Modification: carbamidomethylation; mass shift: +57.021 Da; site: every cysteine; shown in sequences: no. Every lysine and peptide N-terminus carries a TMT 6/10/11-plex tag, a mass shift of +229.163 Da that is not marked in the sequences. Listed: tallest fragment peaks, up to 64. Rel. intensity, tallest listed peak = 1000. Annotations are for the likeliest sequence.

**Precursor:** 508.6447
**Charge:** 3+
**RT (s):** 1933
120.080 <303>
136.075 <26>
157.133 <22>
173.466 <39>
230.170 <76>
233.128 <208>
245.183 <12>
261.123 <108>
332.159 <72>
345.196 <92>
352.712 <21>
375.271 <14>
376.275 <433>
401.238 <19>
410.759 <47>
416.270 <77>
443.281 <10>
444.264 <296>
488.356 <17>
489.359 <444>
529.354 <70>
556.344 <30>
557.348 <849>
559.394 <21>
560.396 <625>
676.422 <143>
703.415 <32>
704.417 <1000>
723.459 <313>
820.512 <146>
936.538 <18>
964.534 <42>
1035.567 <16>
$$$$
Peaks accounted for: 376.28 -> y_1, 489.36 -> y_2, 245.18 -> y_2^2, 560.40 -> y_3, 723.46 -> y_4, 820.51 -> y_5, 410.76 -> y_5^2, 345.20 -> b_1, 444.26 -> b_2, 557.35 -> b_3, 704.42 -> b_4, 964.53 -> b_6, 1035.57 -> b_7, 416.27 -> a_2, 529.35 -> a_3, 676.42 -> a_4, 936.54 -> a_6, 233.13 -> int. PY-CO, 261.12 -> int. PY, 332.16 -> int. PYA, 120.08 -> imm. F, 136.08 -> imm. Y, 230.17 -> tag ion
Peptide matches:
1. DVLFPYALK [very high]
Chemical formula: C69[13C]8H120N12[15N]2O17 | Theoretical neutral mass: 1522.9165 Da | Bonds covered: 8 of 8 | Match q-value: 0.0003 | Neutral mass: 1522.912 Da | Residues the ladder does not order: none

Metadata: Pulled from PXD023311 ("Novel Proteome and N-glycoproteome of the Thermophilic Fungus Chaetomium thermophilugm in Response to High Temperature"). The sample comes from Thermochaetoides thermophila. Sample details: strain: CGMCC 3.17990; material: mycelium; medium: CCM medium; time: 3 days growth; temperature: 30, 50 and 55 °C mixed in one TMT set; fraction: 18. The digestion used trypsin. The mass spectrometer used was Q Exactive Plus, with HCD as the fragmentation method.